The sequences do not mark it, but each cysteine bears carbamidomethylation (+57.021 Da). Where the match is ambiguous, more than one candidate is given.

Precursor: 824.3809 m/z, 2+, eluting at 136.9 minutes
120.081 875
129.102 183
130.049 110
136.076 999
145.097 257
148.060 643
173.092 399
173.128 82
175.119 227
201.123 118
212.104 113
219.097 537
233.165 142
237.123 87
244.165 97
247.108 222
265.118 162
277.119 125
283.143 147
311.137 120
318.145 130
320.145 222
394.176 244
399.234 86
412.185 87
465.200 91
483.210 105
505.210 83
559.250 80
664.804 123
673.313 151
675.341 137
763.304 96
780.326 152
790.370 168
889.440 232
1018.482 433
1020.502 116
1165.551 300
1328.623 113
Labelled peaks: {"148.060": "y(1) +E", "219.097": "y(2) +A", "320.145": "y(3) +T", "483.210": "y(4) +Y", "399.234": "b(4)", "675.341": "b(6) +FE", "790.370": "b(7) +D", "889.440": "b(8) +V", "1018.482": "b(9) +E", "1165.551": "b(10) +F", "1328.623": "b(11) +Y", "664.804": "b(11)^2", "130.049": "y(1)-H2O", "465.200": "y(4)-H2O", "129.102": "a(2)", "145.097": "int. TA-CO", "173.092": "int. TA", "237.123": "int. YT-CO", "247.108": "int. YT-H2O", "265.118": "int. YT", "277.119": "int. FE", "283.143": "int. FY-CO", "311.137": "int. FY", "394.176": "int. FYT-H2O", "412.185": "int. FYT", "120.081": "immonium F", "136.076": "immonium Y"}
Best hit: VGNKFEDVEFYTAE, probability 0.99
Modified residues: none | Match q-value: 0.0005 | Precursor neutral mass: 1646.747 Da | Termini: one end was not made by the enzyme | Order taken from the database: V1-K4, F5-E6

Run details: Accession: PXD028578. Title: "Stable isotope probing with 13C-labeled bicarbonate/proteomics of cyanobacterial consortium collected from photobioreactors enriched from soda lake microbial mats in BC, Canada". organism=Phormidium sp. OSCR. Recorded for this sample: material: cell pellet; treatment: 13C-bicarbonate (2% 13C); setting: stirred photobioreactor, 16:8 h light:dark. The digest was prepared with trypsin. Setup: Q Exactive, HCD.